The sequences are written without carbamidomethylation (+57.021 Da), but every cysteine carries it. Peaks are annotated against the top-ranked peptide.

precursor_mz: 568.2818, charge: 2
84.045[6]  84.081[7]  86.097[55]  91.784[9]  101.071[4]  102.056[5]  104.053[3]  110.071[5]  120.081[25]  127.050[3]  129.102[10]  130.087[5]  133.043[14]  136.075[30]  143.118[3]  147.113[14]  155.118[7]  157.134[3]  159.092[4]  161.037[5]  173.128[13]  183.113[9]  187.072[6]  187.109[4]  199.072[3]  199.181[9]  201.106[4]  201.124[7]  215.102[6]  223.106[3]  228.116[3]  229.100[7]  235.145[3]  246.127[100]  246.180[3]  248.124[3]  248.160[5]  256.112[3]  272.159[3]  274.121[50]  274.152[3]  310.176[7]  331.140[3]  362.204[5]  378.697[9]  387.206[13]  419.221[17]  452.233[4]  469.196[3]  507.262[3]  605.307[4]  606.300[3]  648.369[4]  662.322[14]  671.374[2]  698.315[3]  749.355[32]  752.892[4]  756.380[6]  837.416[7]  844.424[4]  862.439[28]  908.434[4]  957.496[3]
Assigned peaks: imm(K-NH3) (84.08); imm(L/I) (86.10); y1-H2O (129.10); y1-NH3 (130.09); a1 (133.04); y1 (147.11); imm(W) (159.09); int(IS-CO) (173.13); int(IS-H2O) (183.11); int(IS) (201.12); a2 (246.13); y2 (248.16); b2-H2O (256.11); b2 (274.12); int(SGW) (331.14); y3 (362.20); b3 (387.21); y4 (419.22); y5 (605.31); y6 (662.32); y7 (749.36); y8-H2O (844.42); y8 (862.44)
Peptide call: CLISGWGNTK (99%)
Mods: only the fixed ones | Elemental formula: C49H78N14O15S | Monoisotopic mass: 1134.5492 Da | Precursor error: -0.1 ppm | Intensity explained: 65% | Neutral mass: 1134.549 Da | Order not fixed by the main ion series: C1-L2

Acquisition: Sample: Mus musculus. Frozen retinas ground in liquid nitrogen, lysed in SDC buffer, reduced with TCEP, alkylated with chloroacetamide, digested with Lys-C and trypsin, desalted on C18; label-free DDA LC-MS/MS on Q Exactive, MaxQuant/MaxLFQ quantification. Sample details: material: retina; genotype: wild type; health: healthy; time: postnatal day 38; setting: dark rearing to postnatal day 28, then cyclic light rearing for 9 days; sex: male. Cleavage enzyme: trypsin. These are HCD spectra acquired on Q Exactive.